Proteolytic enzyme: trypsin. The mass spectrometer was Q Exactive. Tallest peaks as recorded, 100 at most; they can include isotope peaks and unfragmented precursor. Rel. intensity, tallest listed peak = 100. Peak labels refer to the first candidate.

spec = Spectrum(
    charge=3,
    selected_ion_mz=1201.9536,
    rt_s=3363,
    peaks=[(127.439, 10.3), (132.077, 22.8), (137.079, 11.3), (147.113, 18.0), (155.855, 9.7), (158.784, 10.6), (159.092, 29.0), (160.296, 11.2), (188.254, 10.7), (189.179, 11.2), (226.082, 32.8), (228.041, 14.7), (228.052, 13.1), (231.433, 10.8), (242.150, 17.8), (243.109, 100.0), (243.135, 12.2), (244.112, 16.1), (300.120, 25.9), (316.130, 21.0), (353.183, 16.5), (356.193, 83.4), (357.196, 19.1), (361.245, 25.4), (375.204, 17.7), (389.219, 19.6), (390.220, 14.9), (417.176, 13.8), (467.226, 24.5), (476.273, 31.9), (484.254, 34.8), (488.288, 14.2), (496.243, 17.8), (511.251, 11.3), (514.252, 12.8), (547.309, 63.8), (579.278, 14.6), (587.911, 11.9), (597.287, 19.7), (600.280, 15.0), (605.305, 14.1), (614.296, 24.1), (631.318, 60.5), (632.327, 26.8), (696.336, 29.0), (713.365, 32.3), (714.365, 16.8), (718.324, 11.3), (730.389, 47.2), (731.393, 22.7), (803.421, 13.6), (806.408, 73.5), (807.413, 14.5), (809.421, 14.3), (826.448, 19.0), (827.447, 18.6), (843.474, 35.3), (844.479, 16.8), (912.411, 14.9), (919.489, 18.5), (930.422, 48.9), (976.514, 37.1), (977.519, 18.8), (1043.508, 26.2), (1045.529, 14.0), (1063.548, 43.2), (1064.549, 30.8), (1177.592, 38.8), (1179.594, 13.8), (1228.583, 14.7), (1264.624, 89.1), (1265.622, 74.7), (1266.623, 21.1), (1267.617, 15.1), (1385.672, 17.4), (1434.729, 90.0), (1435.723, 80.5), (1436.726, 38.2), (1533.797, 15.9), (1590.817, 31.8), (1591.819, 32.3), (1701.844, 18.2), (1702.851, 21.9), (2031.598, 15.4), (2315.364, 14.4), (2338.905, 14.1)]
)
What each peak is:
mz,ion
147.113,y1
159.092,immonium W
226.082,b2-17
242.150,int QL
243.109,b2
243.135,int EI
244.112,b2 isotope
300.120,int PDS
316.130,int WE
356.193,b3
357.196,b3 isotope
361.245,y3
375.204,int QFV
389.219,int LQF
417.176,int TWE
467.226,b4-17
476.273,y4
484.254,b4
488.288,int LQFV
514.252,int PDSLT
547.309,y5
614.296,b5-17
631.318,b5
632.327,b5 isotope
713.365,b6-17
714.365,b6-17 isotope
730.389,b6
731.393,b6 isotope
806.408,y7
807.413,y7 isotope
826.448,b7-17
827.447,b7-17 isotope
843.474,b7
844.479,b7 isotope
919.489,y8
976.514,y9
977.519,y9 isotope
1045.529,y10-18
1063.548,y10
1064.549,y10 isotope
1177.592,y11
1264.624,y12
1265.622,y12 isotope
1266.623,y12 2nd isotope
1267.617,y12 3rd isotope
1434.729,y14
1435.723,y14 isotope
1436.726,y14 2nd isotope
1533.797,y15
1590.817,y16
1591.819,y16 isotope
1701.844,y17-17
1702.851,y17-17 isotope
Interpretation: NQLQFVLPDSLTTWEIQGVGISNSGIC(+57.02)VADTLK
Confidence: 0.99
Chemical formula: C159H255N41O52S
Monoisotopic mass: 3602.8290 Da
Mass error: +2.8 ppm
Share of listed intensity explained: 77%
Neutral mass: 3602.839 Da
Order not fixed by the main ion series: N1-Q2, P8-Q17, G20-I21, C27-V28, T31-L32